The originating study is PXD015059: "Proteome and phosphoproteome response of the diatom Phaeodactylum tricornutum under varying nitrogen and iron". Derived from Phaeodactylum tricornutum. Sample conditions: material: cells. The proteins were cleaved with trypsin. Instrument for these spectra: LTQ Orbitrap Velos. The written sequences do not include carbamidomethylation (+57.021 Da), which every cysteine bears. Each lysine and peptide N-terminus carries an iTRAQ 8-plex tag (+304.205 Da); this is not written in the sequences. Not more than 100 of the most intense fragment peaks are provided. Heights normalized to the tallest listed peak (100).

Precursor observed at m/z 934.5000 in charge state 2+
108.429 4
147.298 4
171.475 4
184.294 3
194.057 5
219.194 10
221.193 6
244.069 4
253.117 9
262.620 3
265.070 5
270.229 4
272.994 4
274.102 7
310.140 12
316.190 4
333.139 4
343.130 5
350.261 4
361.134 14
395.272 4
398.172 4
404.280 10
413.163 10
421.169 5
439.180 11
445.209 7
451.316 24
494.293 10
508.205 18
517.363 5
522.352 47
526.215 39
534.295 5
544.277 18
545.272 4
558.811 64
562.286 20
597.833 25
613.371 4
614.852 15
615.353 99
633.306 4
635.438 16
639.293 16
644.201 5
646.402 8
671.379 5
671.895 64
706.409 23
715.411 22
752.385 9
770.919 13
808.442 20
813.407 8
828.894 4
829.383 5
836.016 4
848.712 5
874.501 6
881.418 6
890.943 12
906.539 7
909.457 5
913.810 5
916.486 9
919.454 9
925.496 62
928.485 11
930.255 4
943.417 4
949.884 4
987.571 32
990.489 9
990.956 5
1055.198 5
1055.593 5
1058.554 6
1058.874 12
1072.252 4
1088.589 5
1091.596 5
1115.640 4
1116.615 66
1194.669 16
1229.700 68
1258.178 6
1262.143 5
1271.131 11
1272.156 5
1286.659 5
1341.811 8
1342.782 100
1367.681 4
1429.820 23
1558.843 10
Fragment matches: 253.117 y2 +SF, 310.140 y3 +G, 439.180 y4 +E, 526.215 y5 +S, 639.293 y6 +L, 752.385 y7 +L, 881.418 y8 +E, 404.280 b1 +V, 517.363 b2 +I, 646.402 b3 +E, 874.501 b5 +NN, 987.571 b6 +I, 1116.615 b7 +E, 1229.700 b8 +L, 1342.782 b9 +L, 1429.820 b10 +S, 1558.843 b11 +E, 421.169 y4-H2O, 508.205 y5-H2O, 925.496 p-H2O++, 274.102 internal-SEG, 361.134 internal-SEGS
Hits:
#1 VIENNIELLSEGSF: confident, 99%
Molecular formula: C76[13C]7H134N19[15N]O28 | Theoretical neutral mass: 1866.9882 Da | Explained intensity: 39% | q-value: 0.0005 | From protein: Uncharacterized protein (PHATRDRAFT_49832, B7GC02) | Species: Phaeodactylum tricornutum | Neutral mass: 1866.985 Da | Residues the ladder does not order: S13-F14